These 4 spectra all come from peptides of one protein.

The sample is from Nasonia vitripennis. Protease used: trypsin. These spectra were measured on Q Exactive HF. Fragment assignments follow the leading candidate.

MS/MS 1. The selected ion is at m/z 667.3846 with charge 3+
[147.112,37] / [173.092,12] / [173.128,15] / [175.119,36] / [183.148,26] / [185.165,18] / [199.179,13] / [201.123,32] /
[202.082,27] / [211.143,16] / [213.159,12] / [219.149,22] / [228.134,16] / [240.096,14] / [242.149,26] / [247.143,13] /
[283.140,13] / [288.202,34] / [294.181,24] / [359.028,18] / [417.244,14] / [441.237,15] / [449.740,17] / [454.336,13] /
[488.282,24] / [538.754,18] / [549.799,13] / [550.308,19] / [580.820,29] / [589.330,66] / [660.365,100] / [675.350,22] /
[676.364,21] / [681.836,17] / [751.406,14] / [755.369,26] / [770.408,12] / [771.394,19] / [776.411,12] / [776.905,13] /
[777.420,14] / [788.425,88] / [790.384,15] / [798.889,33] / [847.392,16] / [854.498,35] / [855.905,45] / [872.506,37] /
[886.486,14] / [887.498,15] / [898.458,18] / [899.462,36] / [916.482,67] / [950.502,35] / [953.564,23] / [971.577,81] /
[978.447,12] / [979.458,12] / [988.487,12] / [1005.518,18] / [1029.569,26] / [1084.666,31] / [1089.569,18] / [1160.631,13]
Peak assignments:
- y1+, 175.119
- y2+, 288.202
- y3+, 417.244
- y4+, 488.282
- y5+, 589.330
- y6+, 660.365
- y7+, 788.425
- y8+, 916.482
- y9+, 1029.569
- b4+, 454.336
- b8+, 872.506
- b9+, 971.577
- b10+, 1084.666
- y7-H2O+, 770.408
- y7-NH3+, 771.394
- y8-NH3+, 899.462
- y8-H2O++, 449.740
- b8-H2O+, 854.498
- b9-H2O+, 953.564
- internal AT, 173.092
- internal VT-CO, 173.128
- internal LV-CO, 185.165
- internal VT, 201.123
- internal LV, 213.159
- internal IQ, 242.149
Likeliest peptide: KLLVTDTTVIQQATAELR (secure)

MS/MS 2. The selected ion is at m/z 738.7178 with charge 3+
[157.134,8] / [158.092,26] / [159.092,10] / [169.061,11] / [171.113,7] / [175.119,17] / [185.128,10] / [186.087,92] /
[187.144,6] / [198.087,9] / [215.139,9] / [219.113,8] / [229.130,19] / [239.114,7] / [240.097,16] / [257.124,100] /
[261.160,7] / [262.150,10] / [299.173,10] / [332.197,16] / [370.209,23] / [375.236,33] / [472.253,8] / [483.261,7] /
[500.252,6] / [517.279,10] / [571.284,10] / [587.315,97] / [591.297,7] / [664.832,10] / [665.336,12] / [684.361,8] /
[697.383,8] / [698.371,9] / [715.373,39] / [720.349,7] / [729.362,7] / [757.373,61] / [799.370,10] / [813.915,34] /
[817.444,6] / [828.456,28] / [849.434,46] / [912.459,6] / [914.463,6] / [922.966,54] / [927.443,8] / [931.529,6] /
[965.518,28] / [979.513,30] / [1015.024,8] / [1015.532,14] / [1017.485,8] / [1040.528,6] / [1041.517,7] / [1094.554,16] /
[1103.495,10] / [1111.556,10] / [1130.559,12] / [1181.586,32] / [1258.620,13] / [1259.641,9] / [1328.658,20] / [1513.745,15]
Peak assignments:
- y1+, 175.119
- y2+, 262.150
- y3+, 375.236
- y5+, 587.315
- y6+, 715.373
- y7+, 828.456
- y8+, 965.518
- y8++, 483.261
- y9+, 1094.554
- y10+, 1181.586
- y10++, 591.297
- y11+, 1328.658
- y11++, 664.832
- y13+, 1513.745
- y13++, 757.373
- y14++, 813.915
- y15++, 849.434
- y16++, 922.966
- y17++, 979.513
- y18++, 1015.024
- b2+, 186.087
- b3+, 257.124
- b4+, 370.209
- b5+, 517.279
- y4-H2O+, 472.253
- y12-NH3++, 720.349
- y16-NH3++, 914.463
- b2-NH3+, 169.061
- b3-H2O+, 239.114
- b3-NH3+, 240.097
- b5-NH3+, 500.252
- b6-NH3+, 571.284
- b10-H2O+, 1015.532
- a2+, 158.092
- a3+, 229.130
- internal AL-CO, 157.134
- internal LG, 171.113
- internal AL, 185.128
- internal FA, 219.113
- internal LF, 261.160
- internal LGQ, 299.173
- internal ALF, 332.197
- y11++ isotope, 665.336
Likeliest peptide: NAALFALGQFSEHLQPDISR (secure)

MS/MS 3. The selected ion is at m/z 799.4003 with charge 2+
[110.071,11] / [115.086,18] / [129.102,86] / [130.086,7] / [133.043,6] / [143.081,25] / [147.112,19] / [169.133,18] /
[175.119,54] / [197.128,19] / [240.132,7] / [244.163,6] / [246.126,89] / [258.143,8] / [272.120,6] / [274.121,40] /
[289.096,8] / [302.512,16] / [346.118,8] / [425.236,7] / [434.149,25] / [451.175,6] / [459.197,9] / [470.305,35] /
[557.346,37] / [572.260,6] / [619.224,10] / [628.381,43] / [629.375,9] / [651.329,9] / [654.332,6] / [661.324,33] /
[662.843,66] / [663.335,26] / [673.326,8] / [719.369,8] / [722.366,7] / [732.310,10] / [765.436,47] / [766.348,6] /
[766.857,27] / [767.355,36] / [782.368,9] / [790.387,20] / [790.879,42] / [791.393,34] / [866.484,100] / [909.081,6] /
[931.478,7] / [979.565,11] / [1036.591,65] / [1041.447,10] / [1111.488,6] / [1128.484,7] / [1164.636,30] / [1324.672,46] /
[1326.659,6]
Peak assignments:
- y1+, 175.119
- y4+, 470.305
- y5+, 557.346
- y6+, 628.381
- y7+, 765.436
- y8+, 866.484
- y9+, 979.565
- y10+, 1036.591
- y11+, 1164.636
- y12+, 1324.672
- y12++, 662.843
- b2+, 274.121
- b3+, 434.149
- b5+, 619.224
- b6+, 732.310
- b9+, 1041.447
- b10+, 1128.484
- y8-NH3++, 425.236
- y12-NH3++, 654.332
- a1+, 133.043
- a2+, 246.126
- parent-H2O++, 790.387
- parent-NH3++, 790.879
- internal PV-CO, 169.133
- internal PV, 197.128
- internal C[Carbamidomethyl]Q, 289.096
- internal C[Carbamidomethyl]QG, 346.118
- internal IC[Carbamidomethyl]QG, 459.197
- immonium H, 110.071
Likeliest peptide: C[Carbamidomethyl]IC[Carbamidomethyl]QGITHASPVVR (secure)

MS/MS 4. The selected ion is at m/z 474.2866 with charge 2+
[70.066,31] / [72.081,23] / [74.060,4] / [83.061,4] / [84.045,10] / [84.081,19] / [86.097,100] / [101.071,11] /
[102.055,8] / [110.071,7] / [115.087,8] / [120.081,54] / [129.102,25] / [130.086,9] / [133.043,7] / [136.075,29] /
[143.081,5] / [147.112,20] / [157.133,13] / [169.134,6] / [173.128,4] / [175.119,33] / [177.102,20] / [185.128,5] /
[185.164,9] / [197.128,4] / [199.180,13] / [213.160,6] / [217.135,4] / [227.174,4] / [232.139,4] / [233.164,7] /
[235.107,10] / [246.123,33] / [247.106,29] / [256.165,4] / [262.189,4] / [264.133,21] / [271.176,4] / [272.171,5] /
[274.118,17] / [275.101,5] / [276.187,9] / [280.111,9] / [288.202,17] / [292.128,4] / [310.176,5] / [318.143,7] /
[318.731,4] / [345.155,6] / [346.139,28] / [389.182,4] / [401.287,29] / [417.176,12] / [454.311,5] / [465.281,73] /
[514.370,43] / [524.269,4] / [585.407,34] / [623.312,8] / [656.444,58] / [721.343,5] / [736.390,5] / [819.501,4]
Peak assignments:
- y1+, 175.119
- y2+, 288.202
- y3+, 401.287
- y4+, 514.370
- y5+, 585.407
- y6+, 656.444
- y7+, 819.501
- b2+, 292.128
- y2-NH3+, 271.176
- b2-H2O+, 274.118
- b2-NH3+, 275.101
- b3-H2O+, 345.155
- b3-NH3+, 346.139
- b4-NH3+, 417.176
- a1+, 101.071
- a2+, 264.133
- parent-H2O++, 465.281
- internal AA-CO, 115.087
- internal AA, 143.081
- internal AL-CO, 157.133
- internal AL, 185.128
- internal LL-CO, 199.180
- internal LL, 227.174
- internal YA, 235.107
- internal AAL, 256.165
- immonium Q-NH3, 84.045
- immonium L/I, 86.097
- immonium Y, 136.075
Likeliest peptide: QYAALLLR (secure)

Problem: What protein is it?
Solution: Importin N-terminal domain-containing protein (100121570, A0A7M7G6M4).

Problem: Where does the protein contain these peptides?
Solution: KLLVTDTTVIQQATAELR (7-24), QYAALLLR (50-57), CICQGITHASPVVR (391-404), NAALFALGQFSEHLQPDISR (405-424).

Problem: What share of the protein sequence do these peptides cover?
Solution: Covered residues: 60/1082 (6%).